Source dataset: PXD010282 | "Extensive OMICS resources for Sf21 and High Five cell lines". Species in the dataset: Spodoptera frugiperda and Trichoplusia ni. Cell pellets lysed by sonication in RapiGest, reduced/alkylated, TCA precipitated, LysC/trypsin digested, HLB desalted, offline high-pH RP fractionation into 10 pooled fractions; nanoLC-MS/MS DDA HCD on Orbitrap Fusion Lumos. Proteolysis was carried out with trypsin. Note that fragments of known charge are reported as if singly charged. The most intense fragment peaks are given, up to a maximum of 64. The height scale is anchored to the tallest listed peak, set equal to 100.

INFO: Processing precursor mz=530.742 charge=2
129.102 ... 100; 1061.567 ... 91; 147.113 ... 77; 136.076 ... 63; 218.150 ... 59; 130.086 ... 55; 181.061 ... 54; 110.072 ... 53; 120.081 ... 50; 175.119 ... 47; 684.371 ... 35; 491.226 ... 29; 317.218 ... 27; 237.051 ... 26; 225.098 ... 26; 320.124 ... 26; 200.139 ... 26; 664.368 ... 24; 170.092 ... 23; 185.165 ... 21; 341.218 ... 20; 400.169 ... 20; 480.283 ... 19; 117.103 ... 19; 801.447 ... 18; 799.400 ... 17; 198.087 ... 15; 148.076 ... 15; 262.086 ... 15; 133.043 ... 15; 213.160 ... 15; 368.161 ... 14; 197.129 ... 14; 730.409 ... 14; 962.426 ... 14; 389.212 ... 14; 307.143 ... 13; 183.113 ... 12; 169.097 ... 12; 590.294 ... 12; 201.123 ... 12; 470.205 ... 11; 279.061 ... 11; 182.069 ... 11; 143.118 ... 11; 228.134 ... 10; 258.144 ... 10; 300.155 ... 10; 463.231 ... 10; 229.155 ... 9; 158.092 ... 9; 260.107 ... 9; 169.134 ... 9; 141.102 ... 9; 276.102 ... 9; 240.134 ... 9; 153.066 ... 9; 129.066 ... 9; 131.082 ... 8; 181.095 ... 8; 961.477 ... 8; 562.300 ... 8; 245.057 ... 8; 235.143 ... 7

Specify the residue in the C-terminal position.
K (lysine).

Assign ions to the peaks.
y1 = 147.113, y2 = 218.150, y3 = 317.218, y4 = 480.283, y6 = 684.371, y7 = 799.400, b2 = 262.086, y1-H2O = 129.102, y1-NH3 = 130.086, y2-H2O = 200.139, y2-NH3 = 201.123, b2-CH4SO = 198.087, b2-NH3 = 245.057, int. DGF = 320.124, int. GFY = 368.161, imm F = 120.081, imm Y = 136.076

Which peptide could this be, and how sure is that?
NM[Oxidation]DGFYVAK, 99%